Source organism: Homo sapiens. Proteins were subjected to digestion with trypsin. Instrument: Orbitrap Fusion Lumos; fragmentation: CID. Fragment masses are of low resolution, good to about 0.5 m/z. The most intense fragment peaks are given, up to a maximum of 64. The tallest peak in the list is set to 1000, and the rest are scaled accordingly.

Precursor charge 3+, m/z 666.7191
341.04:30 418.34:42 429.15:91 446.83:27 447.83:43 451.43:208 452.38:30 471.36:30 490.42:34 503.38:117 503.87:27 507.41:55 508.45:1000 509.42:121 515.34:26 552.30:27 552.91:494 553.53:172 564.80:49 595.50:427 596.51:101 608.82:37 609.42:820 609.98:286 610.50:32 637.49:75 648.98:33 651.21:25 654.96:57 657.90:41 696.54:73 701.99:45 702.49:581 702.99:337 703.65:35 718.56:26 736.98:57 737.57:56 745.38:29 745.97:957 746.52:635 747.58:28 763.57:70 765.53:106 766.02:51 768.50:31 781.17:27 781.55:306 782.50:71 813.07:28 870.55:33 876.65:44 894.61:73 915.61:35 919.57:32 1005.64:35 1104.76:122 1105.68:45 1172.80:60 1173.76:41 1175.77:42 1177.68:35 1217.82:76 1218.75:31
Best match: [TMTpro]-TEATQGLVLWSGK[TMTpro]
ID confidence: very high, 99%
Modifications: a TMTpro tag on the N-terminus and a TMTpro tag on K13 | Molecular formula: C78[13C]14H150N18[15N]4O26 | Precursor mass error: -4.4 ppm | Share of listed intensity explained: 68% | Backbone bonds with an ion: 7 of 12 | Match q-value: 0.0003 | Protein: Agrin (AGRN, O00468) | Location: 1922-1934 | Precursor neutral mass: 1997.135 Da | Order not fixed by the main ion series: T1-G6
Peaks accounted for: 451.43 is y1 | 508.45 is y2 | 595.50 is y3 | 781.55 is y4 | 894.61 is y5 | 447.83 is y5²⁺ | 446.83 is b6²⁺ | 1005.64 is b7 | 503.38 is b7²⁺ | 1104.76 is b8 | 552.91 is b8²⁺ | 1217.82 is b9 | 609.42 is b9²⁺ | 702.49 is b10²⁺ | 745.97 is b11²⁺ | 490.42 is y2-H2O | 763.57 is y4-H2O | 876.65 is y5-H2O | 765.53 is b12-H2O²⁺ | 507.41 is a2 | 452.38 is y1+i | 509.42 is y2+i | 596.51 is y3+i | 782.50 is y4+i | 1105.68 is b8+i | 1218.75 is b9+i